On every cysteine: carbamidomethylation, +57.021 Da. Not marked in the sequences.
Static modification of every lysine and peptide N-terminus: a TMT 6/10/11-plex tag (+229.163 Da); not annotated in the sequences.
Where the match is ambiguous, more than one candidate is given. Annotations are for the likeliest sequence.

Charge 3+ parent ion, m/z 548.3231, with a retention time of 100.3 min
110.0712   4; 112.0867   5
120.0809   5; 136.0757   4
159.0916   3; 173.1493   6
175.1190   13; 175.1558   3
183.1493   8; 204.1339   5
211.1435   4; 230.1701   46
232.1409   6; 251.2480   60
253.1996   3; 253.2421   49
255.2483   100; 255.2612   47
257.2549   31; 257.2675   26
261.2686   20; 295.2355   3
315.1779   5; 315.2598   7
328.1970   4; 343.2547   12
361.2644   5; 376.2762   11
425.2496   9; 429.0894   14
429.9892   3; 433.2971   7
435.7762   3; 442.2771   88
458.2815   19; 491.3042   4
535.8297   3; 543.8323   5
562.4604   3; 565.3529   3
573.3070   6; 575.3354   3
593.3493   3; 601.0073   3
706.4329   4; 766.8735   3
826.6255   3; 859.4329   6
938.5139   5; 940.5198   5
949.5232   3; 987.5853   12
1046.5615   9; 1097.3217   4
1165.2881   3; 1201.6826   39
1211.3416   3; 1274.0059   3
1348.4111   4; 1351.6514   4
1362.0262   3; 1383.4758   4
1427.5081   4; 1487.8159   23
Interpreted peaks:
112.0867 immonium R-NH3
175.1190 y1
230.1701 tag ion
232.1409 y2
315.2598 a1
328.1970 y3-NH3
343.2547 b1
425.2496 y4-NH3
442.2771 y4
458.2815 b2
535.8297 y8²⁺
543.8323 b6²⁺
573.3070 b3
593.3493 y9²⁺
987.5853 b5
1201.6826 b7
Peptide: LN[+0.9840]DGKVDPLGR 99%
Elemental formula: C66[13C]8H125N17[15N]2O22 | Monoisotopic mass: 1641.9456 Da | Explained intensity: 34% | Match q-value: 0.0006 | Measured neutral mass: 1641.947 Da

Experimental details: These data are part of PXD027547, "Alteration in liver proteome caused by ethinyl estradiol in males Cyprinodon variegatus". Organism(s): Cyprinodon variegatus. The sample: run type: fraction series; material: liver; sex: male; TMT mix: 5 ethinyl estradiol 100 ng/L pools and 5 solvent control (DMSO) pools; time: 7 days exposure. Digestion was done with trypsin. The instrument in this experiment was LTQ Orbitrap Elite.